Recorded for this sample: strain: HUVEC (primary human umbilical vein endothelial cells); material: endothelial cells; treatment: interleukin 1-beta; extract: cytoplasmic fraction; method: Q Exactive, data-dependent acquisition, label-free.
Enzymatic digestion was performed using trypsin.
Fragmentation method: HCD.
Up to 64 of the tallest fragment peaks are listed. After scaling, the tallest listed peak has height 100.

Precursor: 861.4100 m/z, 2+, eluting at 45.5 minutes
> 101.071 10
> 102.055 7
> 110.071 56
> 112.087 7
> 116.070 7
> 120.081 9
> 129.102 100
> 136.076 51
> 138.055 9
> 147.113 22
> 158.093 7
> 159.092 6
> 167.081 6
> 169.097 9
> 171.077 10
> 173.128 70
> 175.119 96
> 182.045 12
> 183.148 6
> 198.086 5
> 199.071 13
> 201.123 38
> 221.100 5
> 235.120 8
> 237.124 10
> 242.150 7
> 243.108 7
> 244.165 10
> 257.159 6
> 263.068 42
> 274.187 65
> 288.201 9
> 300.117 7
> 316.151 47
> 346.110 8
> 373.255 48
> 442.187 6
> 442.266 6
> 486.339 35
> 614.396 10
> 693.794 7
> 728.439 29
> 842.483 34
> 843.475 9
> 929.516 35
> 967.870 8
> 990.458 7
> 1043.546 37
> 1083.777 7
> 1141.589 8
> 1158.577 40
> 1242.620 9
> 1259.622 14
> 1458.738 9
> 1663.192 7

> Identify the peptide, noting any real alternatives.
SLDM[Oxidation]TDNSNNQLVVR
Reliability: near certain, 99%

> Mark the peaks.
101.071 Imm-Q, 112.087 Imm-R-17, 158.093 y_1-17, 173.128 a_2, 175.119 y_1, 201.123 b_2, 242.150 int(QL), 243.108 int(NQ), 257.159 y_2-17, 263.068 int(DM[Oxidation]), 274.187 y_2, 316.151 b_3, 373.255 y_3, 486.339 y_4, 614.396 y_5, 728.439 y_6, 842.483 y_7, 929.516 y_8, 1158.577 y_10, 1259.622 y_11

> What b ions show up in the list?
b2 and b3.